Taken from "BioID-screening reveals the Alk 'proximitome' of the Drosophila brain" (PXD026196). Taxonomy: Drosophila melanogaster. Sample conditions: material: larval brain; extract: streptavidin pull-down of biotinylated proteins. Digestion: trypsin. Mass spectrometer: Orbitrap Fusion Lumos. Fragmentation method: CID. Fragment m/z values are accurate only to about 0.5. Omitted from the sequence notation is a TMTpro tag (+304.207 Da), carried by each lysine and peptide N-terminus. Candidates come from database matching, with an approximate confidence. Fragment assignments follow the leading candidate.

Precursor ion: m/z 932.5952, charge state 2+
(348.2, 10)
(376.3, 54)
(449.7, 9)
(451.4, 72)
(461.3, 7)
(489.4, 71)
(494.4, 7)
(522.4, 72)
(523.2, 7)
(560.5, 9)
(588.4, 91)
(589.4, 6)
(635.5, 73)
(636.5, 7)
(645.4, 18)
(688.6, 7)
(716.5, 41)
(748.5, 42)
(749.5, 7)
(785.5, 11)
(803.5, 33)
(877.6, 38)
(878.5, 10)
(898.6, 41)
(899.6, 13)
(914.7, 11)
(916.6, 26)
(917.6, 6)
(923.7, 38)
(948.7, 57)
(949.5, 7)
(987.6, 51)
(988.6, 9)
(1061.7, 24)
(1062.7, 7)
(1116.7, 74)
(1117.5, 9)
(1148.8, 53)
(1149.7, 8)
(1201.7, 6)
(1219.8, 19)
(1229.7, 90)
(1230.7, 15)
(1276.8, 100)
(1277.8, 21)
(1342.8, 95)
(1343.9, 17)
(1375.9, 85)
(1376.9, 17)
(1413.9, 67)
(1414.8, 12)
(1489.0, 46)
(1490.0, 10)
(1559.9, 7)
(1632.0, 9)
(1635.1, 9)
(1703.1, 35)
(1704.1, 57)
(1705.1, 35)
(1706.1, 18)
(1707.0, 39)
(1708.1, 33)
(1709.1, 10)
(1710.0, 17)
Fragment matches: 451.4 = y1+ +K, 522.4 = y2+ +A, 635.5 = y3+ +L, 748.5 = y4+ +I, 877.6 = y5+ +E, 948.7 = y6+ +A, 1061.7 = y7+ +L, 1148.8 = y8+ +S, 1219.8 = y9+ +A, 1276.8 = y10+ +G, 1375.9 = y11+ +V, 1489.0 = y12+ +I, 376.3 = b1+ +A, 489.4 = b2+ +I, 588.4 = b3+ +V, 645.4 = b4+ +G, 716.5 = b5+ +A, 803.5 = b6+ +S, 916.6 = b7+ +L, 987.6 = b8+ +A, 1116.7 = b9+ +E, 1229.7 = b10+ +I, 1342.8 = b11+ +L, 1413.9 = b12+ +A, 785.5 = b6-H2O+, 898.6 = b7-H2O+, 348.2 = a1+, 461.3 = a2+, 560.5 = a3+, 923.7 = parent-H2O++, 523.2 = y2+ isotope, 589.4 = b3+ isotope, 636.5 = y3+ isotope, 749.5 = y4+ isotope, 878.5 = y5+ isotope, 899.6 = b7-H2O+ isotope, 917.6 = b7+ isotope, 949.5 = y6+ isotope, 988.6 = b8+ isotope, 1062.7 = y7+ isotope, 1117.5 = b9+ isotope, 1149.7 = y8+ isotope, 1230.7 = b10+ isotope, 1277.8 = y10+ isotope, 1343.9 = b11+ isotope, 1376.9 = y11+ isotope, 1414.8 = b12+ isotope, 1490.0 = y12+ isotope
Rank 1: AIVGASLAEILAK, probability 99%
Modifications: only the fixed ones | Theoretical neutral mass: 1863.1690 Da | Matched intensity: 85% | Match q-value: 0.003 | Protein match: Large ribosomal subunit protein eL24 (RpL24, Q9VJY6) | Observed mass: 1863.176 Da | Residues whose order the peaks leave open: none